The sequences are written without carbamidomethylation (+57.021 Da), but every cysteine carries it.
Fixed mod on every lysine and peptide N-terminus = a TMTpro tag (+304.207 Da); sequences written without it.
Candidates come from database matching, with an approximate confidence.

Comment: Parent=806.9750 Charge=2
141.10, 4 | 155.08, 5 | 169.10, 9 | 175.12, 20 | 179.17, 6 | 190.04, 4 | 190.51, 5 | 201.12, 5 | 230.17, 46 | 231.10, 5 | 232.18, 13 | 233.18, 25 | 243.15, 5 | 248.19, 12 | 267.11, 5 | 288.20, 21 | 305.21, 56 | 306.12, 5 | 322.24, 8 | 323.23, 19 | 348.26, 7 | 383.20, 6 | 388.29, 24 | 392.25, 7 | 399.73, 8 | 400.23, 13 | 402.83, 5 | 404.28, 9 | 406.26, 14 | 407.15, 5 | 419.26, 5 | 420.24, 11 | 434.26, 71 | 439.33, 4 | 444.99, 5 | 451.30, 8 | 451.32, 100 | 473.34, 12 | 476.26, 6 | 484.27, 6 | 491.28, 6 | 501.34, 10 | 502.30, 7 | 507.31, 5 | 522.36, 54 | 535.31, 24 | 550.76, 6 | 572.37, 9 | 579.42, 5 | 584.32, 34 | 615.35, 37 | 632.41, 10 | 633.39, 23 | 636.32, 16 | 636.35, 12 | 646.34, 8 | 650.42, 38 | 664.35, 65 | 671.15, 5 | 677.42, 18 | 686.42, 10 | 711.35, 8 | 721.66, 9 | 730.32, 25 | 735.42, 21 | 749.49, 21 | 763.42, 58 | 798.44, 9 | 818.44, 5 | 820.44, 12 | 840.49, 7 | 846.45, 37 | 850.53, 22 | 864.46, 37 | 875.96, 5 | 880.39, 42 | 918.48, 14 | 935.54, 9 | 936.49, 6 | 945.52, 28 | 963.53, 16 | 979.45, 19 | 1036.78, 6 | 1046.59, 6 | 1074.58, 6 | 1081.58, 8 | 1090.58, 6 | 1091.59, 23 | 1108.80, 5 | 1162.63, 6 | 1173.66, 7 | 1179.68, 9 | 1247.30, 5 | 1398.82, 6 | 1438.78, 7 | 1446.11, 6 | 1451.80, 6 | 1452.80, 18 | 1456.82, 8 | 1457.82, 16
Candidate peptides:
1) ETEVTVQAK, probability 99%
Mods: only the fixed ones
Elemental formula: C58[13C]14H123N13[15N]4O23
Calculated mass: 1611.9329 Da
Precursor error: +1.6 ppm
Bonds covered: 8 of 8
Protein: Dystrophin (Dmd, P11530)
Species: Rattus norvegicus
Residues the ladder does not order: none
Explained peaks: int VT at 201.12, int TE at 231.10, intact tag at 305.21, a1 at 406.26, b1 at 434.26, y1 at 451.32, a2 at 507.31, y2 at 522.36, b2 at 535.31, y3-18 at 632.41, y3-17 at 633.39, a3 at 636.35, b3-18 at 646.34, y3 at 650.42, b3 at 664.35, a4 at 735.42, y4 at 749.49, b4 at 763.42, b5-18 at 846.45, y5 at 850.53, b5 at 864.46, a6 at 935.54, b6-18 at 945.52, b6 at 963.53, b7 at 1091.59, b8 at 1162.63, y8 at 1179.68

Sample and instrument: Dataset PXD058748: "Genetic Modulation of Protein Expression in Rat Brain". The sample was prepared from Rattus norvegicus. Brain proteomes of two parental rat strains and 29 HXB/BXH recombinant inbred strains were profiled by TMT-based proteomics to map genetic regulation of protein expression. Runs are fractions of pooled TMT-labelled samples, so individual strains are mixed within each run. Conditions of this sample: material: whole brain. Proteolytic enzyme: trypsin. Acquired on Orbitrap Fusion with HCD.